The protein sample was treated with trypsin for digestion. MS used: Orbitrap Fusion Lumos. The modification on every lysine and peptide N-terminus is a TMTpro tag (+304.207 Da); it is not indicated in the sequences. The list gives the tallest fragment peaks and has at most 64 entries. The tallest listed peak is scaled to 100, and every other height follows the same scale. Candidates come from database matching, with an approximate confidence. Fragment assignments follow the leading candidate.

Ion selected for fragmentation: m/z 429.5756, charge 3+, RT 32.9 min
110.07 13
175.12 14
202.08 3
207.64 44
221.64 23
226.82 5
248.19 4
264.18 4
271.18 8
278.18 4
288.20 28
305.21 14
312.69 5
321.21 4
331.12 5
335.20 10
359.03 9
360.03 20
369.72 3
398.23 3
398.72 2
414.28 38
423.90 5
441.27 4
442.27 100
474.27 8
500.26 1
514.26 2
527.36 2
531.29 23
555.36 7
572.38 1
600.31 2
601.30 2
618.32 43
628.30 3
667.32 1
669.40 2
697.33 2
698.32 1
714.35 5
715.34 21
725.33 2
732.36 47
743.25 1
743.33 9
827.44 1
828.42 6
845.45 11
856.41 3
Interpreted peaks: 110.07 (H immonium), 175.12 (y1), 202.08 (NS internal), 221.64 (b1^2), 271.18 (y2-NH3), 278.18 (b2^2), 288.20 (y2), 305.21 (whole tag), 331.12 (SGGE internal), 335.20 (b3^2), 369.72 (b4-H2O^2), 398.23 (b5-H2O^2), 398.72 (b5-NH3^2), 414.28 (a1), 423.90 (precursor-NH3^3), 442.27 (b1), 474.27 (y4), 500.26 (b7^2), 514.26 (y5-NH3), 527.36 (a2), 531.29 (y5), 555.36 (b2), 600.31 (y6-H2O), 601.30 (y6-NH3), 618.32 (y6), 669.40 (b3), 714.35 (y7-H2O), 715.34 (y7-NH3), 732.36 (y7), 827.44 (y8-H2O), 828.42 (y8-NH3), 845.45 (y8)
Hits:
#1 HLNSGGELR, 99%
Chemical formula: C48[13C]7H92N16[15N]2O17 | Calculated mass: 1285.7063 Da | Precursor mass error: -1.1 ppm | Share of listed intensity explained: 79% | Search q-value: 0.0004 | Precursor neutral mass: 1285.705 Da | Residues the ladder does not order: G6-E7